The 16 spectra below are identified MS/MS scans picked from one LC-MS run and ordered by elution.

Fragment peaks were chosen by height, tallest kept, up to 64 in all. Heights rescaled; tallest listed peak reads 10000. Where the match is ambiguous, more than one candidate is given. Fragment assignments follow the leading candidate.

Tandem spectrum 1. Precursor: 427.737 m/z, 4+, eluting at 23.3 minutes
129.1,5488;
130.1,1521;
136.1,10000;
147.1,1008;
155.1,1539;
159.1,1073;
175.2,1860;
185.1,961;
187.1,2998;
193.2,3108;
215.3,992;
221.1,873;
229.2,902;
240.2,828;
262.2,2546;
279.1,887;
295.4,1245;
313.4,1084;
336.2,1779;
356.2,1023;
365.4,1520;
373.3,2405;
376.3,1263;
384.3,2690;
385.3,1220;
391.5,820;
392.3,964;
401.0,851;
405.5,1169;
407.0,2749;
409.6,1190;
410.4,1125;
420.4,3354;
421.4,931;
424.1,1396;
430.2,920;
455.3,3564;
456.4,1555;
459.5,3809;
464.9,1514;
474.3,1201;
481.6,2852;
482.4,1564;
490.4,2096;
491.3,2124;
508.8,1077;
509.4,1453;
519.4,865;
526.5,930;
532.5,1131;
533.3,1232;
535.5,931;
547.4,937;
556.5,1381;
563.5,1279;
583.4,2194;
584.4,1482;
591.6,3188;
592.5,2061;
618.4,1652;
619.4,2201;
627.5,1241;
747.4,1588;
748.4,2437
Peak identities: 159.1 a2, 175.2 y1, 187.1 b2, 373.3 y3, 563.5 y10²⁺ or b11²⁺, 583.4 y5 or b6
Top hit: DASVPLIDVTNLPTPR (high)

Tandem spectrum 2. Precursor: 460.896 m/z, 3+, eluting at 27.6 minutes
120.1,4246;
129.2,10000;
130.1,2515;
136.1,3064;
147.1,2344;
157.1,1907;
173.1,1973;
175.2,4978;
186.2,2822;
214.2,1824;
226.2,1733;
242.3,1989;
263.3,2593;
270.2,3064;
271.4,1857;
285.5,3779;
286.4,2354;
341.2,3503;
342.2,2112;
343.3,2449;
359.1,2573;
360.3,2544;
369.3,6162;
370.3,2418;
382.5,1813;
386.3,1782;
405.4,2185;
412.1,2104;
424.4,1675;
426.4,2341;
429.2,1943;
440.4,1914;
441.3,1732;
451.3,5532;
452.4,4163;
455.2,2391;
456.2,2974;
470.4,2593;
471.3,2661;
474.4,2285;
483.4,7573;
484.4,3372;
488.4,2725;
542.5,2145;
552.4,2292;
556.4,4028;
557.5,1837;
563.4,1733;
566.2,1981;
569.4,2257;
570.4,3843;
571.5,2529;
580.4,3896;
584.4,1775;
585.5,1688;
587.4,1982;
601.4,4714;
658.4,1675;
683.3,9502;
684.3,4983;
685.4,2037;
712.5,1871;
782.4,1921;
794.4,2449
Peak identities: 120.1 immonium F, 129.2 a1, 175.2 y1, 226.2 y3²⁺, 242.3 a2 or b4²⁺, 270.2 b2, 369.3 b3, 451.3 y3, 455.2 precursor-H2O³⁺, 483.4 b4, 484.4 b4 M+1, 552.4 b5-H2O, 556.4 y9²⁺, 570.4 b5, 580.4 y4, 683.3 y5, 684.3 y5 M+1, 794.4 y6-NH3
Top hit: RLVNSQCEFER (high)

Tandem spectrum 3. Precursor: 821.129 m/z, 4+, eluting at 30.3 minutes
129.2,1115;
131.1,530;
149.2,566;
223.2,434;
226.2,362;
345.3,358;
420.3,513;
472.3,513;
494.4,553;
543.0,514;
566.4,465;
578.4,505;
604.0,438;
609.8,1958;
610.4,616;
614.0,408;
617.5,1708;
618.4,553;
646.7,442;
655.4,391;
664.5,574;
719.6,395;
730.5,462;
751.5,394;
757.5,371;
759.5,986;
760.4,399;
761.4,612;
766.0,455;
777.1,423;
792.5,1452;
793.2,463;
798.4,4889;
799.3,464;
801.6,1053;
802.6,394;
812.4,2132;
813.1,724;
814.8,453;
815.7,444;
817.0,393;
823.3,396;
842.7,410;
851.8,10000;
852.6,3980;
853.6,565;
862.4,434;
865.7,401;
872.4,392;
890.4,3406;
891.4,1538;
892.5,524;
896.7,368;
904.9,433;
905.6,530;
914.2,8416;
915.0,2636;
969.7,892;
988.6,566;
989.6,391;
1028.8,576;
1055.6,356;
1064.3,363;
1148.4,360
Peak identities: 609.8 y16³⁺, 617.5 y5, 618.4 y5 M+1, 730.5 y6, 761.4 b7, 777.1 b15²⁺, 798.4 y22³⁺, 801.6 y14²⁺, 851.8 b24³⁺, 865.7 y15²⁺, 872.4 b8-H2O, 890.4 b8, 914.2 y16²⁺, 1028.8 y18²⁺, 1055.6 y9, 1064.3 y19²⁺, 1148.4 y21²⁺
Top hit: KCEAEEAEPPAATQPQTSETQTSHLPESER (high)

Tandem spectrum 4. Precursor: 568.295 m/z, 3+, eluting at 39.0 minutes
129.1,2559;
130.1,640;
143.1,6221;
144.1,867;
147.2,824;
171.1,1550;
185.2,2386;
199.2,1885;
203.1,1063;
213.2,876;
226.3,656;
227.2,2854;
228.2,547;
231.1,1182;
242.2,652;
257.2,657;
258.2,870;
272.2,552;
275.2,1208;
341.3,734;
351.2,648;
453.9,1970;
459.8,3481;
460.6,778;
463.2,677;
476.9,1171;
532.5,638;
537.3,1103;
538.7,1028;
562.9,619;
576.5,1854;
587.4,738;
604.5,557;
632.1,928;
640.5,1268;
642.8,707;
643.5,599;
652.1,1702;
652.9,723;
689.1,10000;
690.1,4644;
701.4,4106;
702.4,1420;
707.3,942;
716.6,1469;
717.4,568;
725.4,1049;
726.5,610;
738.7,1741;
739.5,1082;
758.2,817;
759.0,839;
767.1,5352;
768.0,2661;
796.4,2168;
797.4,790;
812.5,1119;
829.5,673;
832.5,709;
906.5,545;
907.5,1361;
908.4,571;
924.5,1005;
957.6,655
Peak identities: 129.1 y1-H2O, 143.1 a2, 147.2 y1, 171.1 b2, 257.2 y2-H2O, 258.2 y2-NH3, 272.2 b3, 275.2 y2, 351.2 y6²⁺, 604.5 y5, 652.1 y11²⁺, 701.4 y6, 702.4 y6 M+1, 716.6 y12²⁺, 767.1 y13²⁺, 829.5 y7, 957.6 y8
Top hit: GITEECLKQPSLEQK (high)

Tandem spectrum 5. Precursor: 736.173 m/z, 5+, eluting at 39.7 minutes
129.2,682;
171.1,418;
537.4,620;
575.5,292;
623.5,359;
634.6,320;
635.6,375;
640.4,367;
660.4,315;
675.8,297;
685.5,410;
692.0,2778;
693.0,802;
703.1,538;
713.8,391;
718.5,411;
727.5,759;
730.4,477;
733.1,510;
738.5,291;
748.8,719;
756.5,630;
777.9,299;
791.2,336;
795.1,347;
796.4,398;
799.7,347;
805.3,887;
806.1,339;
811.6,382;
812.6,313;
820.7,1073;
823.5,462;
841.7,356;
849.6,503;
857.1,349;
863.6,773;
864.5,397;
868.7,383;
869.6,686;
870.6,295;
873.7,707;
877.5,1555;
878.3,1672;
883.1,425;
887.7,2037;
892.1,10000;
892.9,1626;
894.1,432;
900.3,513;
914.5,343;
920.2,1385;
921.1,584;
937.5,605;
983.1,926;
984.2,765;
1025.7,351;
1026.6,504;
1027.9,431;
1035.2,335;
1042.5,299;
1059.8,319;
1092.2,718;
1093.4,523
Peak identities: 171.1 b2, 537.4 y5, 640.4 y6, 692.0 y13²⁺, 805.3 y15²⁺, 920.2 y17²⁺ or b17²⁺, 983.1 y26³⁺, 1035.2 b19²⁺, 1042.5 y10
Top hit: IGGGDTTEHIQTHFESKTELLPSRPHAPCPPAPR (high)

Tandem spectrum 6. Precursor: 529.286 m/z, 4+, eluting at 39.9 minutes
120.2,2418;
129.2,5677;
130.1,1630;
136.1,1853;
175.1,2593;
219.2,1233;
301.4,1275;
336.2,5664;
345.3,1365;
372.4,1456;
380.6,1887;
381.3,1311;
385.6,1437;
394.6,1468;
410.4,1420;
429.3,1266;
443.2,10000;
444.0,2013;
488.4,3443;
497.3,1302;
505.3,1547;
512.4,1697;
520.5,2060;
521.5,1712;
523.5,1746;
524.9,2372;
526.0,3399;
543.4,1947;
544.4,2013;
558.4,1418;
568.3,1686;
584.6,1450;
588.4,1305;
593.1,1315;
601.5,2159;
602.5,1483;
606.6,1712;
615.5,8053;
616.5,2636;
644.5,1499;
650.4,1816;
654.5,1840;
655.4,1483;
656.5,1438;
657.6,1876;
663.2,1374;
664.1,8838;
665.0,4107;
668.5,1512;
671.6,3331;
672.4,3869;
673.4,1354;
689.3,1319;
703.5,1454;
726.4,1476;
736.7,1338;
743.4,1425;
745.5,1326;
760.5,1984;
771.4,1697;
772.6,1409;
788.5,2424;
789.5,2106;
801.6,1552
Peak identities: 136.1 immonium Y, 175.1 y1, 345.3 b6²⁺, 443.2 y12³⁺ or b8²⁺, 488.4 y4, 543.4 b10²⁺, 593.1 b11²⁺, 601.5 y5, 615.5 y11²⁺, 657.6 b12²⁺, 664.1 y12²⁺, 672.4 y6, 673.4 y6 M+1, 760.5 a7, 771.4 b7-NH3, 788.5 b7, 801.6 y7
Top hit: KGRPYSVPPCVEEALGQKR (high)

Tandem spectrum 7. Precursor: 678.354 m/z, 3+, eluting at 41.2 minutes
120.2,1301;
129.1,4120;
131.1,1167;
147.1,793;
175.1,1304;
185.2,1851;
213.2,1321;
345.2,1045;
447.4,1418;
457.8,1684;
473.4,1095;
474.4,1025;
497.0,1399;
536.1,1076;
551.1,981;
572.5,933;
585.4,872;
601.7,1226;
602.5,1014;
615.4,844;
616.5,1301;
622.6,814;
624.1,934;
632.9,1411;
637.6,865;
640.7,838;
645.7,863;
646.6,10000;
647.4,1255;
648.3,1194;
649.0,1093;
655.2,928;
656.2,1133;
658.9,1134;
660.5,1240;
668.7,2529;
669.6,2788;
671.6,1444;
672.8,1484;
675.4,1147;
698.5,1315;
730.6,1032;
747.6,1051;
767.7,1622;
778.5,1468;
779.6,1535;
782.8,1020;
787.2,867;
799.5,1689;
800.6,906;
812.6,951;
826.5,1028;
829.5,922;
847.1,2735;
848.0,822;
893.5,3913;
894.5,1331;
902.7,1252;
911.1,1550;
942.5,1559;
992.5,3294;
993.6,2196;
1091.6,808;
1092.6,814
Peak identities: 120.2 immonium F, 175.1 y1, 185.2 a2, 213.2 b2, 345.2 y3, 447.4 y8²⁺, 473.4 y4, 497.0 y9²⁺, 668.7 y12²⁺, 675.4 y6, 698.5 b6, 778.5 y7 or b7-NH3, 847.1 y15²⁺, 893.5 y8, 894.5 y8 M+1, 911.1 y16²⁺, 942.5 b8, 992.5 y9, 993.6 y9 M+1, 1091.6 y10
Top hit: IVQKNDPFVVDCSDKLGR (high)

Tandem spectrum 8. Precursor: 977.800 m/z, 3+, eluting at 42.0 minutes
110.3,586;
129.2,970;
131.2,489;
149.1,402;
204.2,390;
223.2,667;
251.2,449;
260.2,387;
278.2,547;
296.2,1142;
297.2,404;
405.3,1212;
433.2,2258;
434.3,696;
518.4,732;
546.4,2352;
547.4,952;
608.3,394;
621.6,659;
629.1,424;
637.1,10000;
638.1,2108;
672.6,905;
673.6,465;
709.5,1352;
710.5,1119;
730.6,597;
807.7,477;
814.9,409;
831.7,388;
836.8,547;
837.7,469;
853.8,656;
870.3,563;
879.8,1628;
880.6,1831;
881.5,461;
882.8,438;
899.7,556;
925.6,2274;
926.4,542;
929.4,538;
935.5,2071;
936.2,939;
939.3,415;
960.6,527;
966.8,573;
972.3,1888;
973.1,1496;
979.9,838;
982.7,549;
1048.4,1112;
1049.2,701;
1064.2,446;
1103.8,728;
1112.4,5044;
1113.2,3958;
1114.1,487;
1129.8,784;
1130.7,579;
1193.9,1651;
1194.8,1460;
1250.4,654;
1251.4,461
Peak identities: 110.3 immonium H, 129.2 y1-H2O, 131.2 a2, 278.2 b3-H2O, 296.2 b3, 405.3 a4, 433.2 b4, 518.4 a5, 546.4 b5, 547.4 b5 M+1, 672.6 y10²⁺ or b17-H2O³⁺, 709.5 b6, 879.8 y21³⁺, 899.7 y7, 925.6 y22³⁺, 972.3 precursor-H2O³⁺, 1112.4 y18²⁺, 1193.9 y19²⁺
Top hit: ASHHIYPYSSSQDDEEWLRPVMRK (high)

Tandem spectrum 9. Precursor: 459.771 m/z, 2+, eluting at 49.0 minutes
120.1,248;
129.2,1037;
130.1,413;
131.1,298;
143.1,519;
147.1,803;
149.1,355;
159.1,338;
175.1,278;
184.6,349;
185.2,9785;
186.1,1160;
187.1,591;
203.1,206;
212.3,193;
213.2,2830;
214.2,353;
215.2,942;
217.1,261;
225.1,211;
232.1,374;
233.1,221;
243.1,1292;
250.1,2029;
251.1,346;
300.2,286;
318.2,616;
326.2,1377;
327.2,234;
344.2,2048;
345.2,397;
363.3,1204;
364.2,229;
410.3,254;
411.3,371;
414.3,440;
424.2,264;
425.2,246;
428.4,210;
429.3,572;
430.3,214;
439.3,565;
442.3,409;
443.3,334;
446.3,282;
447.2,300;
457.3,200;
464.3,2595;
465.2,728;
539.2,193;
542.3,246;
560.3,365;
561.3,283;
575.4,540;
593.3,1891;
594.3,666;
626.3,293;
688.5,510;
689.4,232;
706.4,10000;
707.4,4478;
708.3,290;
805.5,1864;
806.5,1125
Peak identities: 129.2 y1-H2O, 147.1 y1, 185.2 a2, 213.2 b2, 232.1 y2-H2O, 250.1 y2, 326.2 b3, 363.3 y3, 364.2 y3 M+1, 446.3 y4-H2O, 447.2 y4-NH3, 464.3 y4, 465.2 y4 M+1, 575.4 y5-H2O, 593.3 y5, 594.3 y5 M+1, 688.5 y6-H2O, 706.4 y6, 707.4 y6 M+1, 805.5 y7, 806.5 y7 M+1
Top hit: LVLETLCK (high)

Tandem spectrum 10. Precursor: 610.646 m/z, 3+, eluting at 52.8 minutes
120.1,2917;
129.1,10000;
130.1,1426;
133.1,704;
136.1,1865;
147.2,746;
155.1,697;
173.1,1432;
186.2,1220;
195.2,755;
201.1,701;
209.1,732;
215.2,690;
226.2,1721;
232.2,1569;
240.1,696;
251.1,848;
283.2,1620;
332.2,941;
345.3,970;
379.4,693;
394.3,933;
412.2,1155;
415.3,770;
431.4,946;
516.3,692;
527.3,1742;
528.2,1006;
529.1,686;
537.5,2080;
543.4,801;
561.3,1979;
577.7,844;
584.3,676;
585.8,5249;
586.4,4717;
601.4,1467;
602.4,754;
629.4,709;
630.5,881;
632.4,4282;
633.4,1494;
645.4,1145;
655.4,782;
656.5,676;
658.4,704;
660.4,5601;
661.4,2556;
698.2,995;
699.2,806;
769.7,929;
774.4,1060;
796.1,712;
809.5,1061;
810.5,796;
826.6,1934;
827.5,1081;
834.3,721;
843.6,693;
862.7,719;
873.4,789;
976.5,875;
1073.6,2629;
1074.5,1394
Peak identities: 129.1 y1-H2O, 136.1 immonium Y, 147.2 y1, 186.2 a2, 283.2 a3, 332.2 y3, 379.4 b7²⁺, 516.3 y5, 537.5 y10²⁺, 543.4 b5-H2O, 561.3 b5, 584.3 b11-H2O²⁺, 585.8 y11²⁺, 632.4 a6, 645.4 y6, 660.4 b6, 661.4 b6 M+1, 769.7 b15-H2O²⁺, 774.4 y7, 873.4 y8, 976.5 y9, 1073.6 y10, 1074.5 y10 M+1
Top hit: GRPYSVPPCVEEALGQK (high)

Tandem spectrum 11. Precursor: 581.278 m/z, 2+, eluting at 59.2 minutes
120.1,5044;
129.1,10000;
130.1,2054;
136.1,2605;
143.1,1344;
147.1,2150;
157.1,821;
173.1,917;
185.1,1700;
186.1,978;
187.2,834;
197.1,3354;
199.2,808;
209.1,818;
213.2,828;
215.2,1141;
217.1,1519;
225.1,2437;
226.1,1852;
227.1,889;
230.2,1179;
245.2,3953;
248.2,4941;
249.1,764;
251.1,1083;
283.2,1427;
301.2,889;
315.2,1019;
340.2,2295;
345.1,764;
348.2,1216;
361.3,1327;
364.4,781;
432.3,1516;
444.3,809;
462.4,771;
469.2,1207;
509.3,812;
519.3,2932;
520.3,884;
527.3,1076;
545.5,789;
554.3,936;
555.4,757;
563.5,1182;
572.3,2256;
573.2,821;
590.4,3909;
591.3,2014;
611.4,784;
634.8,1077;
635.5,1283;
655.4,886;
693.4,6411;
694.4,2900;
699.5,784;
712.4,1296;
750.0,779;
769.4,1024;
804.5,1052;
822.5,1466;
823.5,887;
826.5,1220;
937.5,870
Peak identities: 129.1 y1-H2O, 147.1 y1, 197.1 a2, 225.1 b2, 230.2 y2-H2O, 248.2 y2, 340.2 b3, 361.3 y3, 432.3 y4, 469.2 b4, 519.3 y5, 520.3 y5 M+1, 554.3 b5-H2O, 590.4 y6, 591.3 y6 M+1, 693.4 y7, 694.4 y7 M+1, 712.4 b7-H2O, 822.5 y8, 823.5 y8 M+1, 937.5 y9
Top hit: [-17.0265]-QLDECASAITK (high)

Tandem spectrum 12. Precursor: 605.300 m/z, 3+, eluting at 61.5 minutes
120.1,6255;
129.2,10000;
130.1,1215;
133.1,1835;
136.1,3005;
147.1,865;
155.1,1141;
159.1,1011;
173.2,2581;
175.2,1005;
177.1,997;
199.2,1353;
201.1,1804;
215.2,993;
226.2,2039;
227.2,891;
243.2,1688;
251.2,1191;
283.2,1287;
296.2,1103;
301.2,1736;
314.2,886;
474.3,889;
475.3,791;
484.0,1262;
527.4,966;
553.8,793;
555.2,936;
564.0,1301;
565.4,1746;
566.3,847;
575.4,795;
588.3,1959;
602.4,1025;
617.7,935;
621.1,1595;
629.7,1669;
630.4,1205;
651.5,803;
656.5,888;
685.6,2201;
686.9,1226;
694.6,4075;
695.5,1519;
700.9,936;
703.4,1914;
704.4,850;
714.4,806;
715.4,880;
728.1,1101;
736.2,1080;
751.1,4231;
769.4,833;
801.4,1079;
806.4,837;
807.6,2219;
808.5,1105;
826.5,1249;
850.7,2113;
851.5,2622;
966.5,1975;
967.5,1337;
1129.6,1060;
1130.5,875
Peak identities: 136.1 immonium Y, 173.2 a2, 175.2 y1, 201.1 b2, 296.2 b3-H2O, 314.2 b3, 484.0 y9²⁺, 565.4 y10²⁺, 575.4 y5, 629.7 y11²⁺, 694.6 y12²⁺, 703.4 y6, 704.4 y6 M+1, 751.1 y13²⁺, 806.4 y7, 807.6 y14²⁺, 966.5 y9, 967.5 y9 M+1, 1129.6 y10, 1130.5 y10 M+1
Top hit: LSLLEEYGCCKELASR (high)

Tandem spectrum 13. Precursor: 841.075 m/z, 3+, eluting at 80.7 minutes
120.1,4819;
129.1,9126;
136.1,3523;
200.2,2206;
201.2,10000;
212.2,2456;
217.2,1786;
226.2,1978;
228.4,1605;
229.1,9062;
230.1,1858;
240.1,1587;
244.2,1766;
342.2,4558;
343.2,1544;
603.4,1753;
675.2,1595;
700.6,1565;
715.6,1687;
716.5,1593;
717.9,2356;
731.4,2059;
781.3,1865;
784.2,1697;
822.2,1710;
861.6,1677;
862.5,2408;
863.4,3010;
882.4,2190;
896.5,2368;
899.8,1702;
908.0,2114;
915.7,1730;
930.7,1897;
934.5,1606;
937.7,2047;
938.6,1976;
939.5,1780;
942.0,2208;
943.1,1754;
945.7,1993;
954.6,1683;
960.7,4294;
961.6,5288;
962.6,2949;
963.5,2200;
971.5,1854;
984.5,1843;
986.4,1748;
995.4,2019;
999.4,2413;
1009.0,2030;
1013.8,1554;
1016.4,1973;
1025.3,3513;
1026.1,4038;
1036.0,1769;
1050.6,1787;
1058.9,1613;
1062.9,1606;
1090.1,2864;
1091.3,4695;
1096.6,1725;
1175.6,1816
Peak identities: 129.1 y1-H2O, 201.2 a2, 229.1 b2, 342.2 b3, 603.4 y5, 715.6 y13²⁺, 781.3 y14²⁺ or b14²⁺, 862.5 y7, 960.7 y17²⁺, 961.6 y8, 962.6 y8 M+1, 1025.3 y18²⁺
Top hit: DLLMEEDDMALANVVMQEAQKK (high)

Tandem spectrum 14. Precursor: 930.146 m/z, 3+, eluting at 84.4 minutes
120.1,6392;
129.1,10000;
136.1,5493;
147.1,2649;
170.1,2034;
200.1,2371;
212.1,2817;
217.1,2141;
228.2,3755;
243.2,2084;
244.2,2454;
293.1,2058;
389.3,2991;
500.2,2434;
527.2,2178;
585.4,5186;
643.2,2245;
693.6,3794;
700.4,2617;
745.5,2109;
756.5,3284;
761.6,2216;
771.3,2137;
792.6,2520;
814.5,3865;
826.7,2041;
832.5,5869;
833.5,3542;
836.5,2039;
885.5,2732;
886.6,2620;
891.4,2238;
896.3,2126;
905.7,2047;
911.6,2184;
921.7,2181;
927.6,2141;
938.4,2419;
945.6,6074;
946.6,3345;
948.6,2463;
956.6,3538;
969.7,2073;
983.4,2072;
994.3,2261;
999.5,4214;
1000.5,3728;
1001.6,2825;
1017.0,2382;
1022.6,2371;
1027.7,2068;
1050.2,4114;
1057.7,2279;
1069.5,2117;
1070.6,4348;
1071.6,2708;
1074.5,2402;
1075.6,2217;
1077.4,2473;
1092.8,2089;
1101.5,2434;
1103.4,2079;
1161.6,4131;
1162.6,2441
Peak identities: 129.1 y1-H2O, 147.1 y1, 243.2 b4²⁺, 389.3 y3, 585.4 b11²⁺, 693.6 b13²⁺, 745.5 y6, 756.5 b7, 814.5 b15²⁺, 832.5 y7, 833.5 y7 M+1, 885.5 b8, 927.6 y8-H2O, 945.6 y8, 946.6 y8 M+1, 956.6 b9, 1017.0 y18²⁺, 1022.6 b19²⁺, 1070.6 b10, 1071.6 b10 M+1, 1074.5 y9, 1161.6 y10, 1162.6 y10 M+1
Top hit: KLENTGIEANVLCLESEISENILEK (high)

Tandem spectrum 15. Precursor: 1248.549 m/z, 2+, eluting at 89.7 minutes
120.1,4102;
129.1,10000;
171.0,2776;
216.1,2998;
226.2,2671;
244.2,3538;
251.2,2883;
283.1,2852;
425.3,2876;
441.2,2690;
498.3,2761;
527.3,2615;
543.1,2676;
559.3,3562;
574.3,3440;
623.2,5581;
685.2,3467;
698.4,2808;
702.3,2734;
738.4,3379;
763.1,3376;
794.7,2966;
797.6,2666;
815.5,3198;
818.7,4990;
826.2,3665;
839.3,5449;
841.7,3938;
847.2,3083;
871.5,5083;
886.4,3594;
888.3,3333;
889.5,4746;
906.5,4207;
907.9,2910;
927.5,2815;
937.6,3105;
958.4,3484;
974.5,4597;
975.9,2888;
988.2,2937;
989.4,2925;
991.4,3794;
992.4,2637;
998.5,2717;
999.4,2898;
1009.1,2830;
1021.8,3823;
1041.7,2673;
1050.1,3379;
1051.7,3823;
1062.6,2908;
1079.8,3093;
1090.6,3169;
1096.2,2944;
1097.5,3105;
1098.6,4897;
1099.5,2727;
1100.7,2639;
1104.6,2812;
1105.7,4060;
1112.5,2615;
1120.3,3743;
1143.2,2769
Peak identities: 129.1 y1-H2O, 216.1 b2, 441.2 b5-H2O, 574.3 b6, 623.2 y5, 685.2 b7-NH3, 702.3 b7, 738.4 y6, 839.3 y7, 888.3 b8, 991.4 b9, 992.4 b9 M+1, 1112.5 y19²⁺
Top hit: NTGDADQWCPLLETLTDAEM[+15.9949]EK (high)

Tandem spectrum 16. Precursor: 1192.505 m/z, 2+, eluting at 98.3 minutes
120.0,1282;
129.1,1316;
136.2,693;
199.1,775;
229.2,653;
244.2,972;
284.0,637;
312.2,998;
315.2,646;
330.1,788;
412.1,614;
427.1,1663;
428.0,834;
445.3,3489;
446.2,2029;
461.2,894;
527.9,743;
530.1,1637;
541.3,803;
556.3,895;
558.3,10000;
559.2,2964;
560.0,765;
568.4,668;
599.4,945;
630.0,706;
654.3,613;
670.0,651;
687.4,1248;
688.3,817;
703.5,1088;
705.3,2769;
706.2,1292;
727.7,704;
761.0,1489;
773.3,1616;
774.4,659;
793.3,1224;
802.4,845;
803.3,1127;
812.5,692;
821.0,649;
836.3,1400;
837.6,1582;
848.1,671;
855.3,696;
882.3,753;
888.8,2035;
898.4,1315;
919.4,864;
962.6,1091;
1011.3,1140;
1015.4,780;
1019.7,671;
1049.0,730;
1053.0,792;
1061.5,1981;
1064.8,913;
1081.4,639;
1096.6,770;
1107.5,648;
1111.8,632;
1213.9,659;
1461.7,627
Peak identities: 120.0 immonium F, 129.1 y1-H2O, 229.2 b2, 312.2 b3-H2O, 330.1 b3, 427.1 b4-H2O, 445.3 b4, 461.2 y3, 541.3 y4-NH3 or b5-NH3, 558.3 y4 or b5, 687.4 y5, 705.3 b6, 706.2 b6 M+1, 836.3 b7
Top hit: [+42.0106]-ADTDLFMECEEEELEPWQK (high)

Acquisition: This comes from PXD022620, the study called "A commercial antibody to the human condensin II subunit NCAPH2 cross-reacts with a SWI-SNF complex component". The sample was taken from Homo sapiens. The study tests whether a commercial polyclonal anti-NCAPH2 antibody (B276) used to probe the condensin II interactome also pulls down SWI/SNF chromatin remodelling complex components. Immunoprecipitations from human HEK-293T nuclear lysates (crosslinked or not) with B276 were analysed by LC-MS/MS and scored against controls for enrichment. The sample: extract: on-bead tryptic digest of immunoprecipitate; method: Orbitrap Fusion. Digestion of the proteins employed trypsin. Ions fragmented via HCD. The fragment scans are low resolution (about ±0.5 m/z).